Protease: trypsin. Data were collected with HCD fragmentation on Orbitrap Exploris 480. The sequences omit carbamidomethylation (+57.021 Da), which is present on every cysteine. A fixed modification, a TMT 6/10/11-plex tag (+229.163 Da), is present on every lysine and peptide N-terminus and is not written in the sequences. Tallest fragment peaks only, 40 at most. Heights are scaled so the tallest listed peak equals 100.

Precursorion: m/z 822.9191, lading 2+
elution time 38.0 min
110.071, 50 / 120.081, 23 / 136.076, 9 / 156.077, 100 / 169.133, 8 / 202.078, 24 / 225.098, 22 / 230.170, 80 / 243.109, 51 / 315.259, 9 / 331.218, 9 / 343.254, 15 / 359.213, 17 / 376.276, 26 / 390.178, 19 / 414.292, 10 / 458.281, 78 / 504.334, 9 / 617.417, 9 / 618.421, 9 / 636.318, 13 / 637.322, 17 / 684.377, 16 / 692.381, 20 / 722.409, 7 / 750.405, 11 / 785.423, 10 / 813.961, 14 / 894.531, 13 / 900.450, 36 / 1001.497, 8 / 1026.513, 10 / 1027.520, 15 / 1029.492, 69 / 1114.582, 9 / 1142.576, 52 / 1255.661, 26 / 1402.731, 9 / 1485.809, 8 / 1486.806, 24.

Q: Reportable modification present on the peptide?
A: No reportable modification.

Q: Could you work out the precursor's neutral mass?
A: Taking the proton mass 1.00728 off the m/z and then multiplying by 2 gives 1643.824 Da.

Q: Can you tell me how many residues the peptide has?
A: The peptide is 12 residues long.

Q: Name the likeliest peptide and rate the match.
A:
- IDPETDELLFSH (99%)

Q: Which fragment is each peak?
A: 156.077 (y1) | 243.109 (y2) | 390.178 (y3) | 343.254 (b1) | 458.281 (b2) | 684.377 (b4) | 785.423 (b5) | 900.450 (b6) | 1029.492 (b7) | 1142.576 (b8) | 1255.661 (b9) | 1402.731 (b10) | 225.098 (y2-H2O) | 315.259 (a1) | 1001.497 (a7) | 1114.582 (a8) | 110.071 (immonium H) | 120.081 (immonium F) | 230.170 (cleaved tag)

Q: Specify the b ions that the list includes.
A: b1, b2, b4, b5, b6, b7, b8, b9 and b10.

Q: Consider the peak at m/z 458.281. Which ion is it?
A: It is b2 at m/z 458.281: the first 2 residues (ID), charge 1+.

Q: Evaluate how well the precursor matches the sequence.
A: Theoretical m/z 822.9196; mass error -0.6 ppm.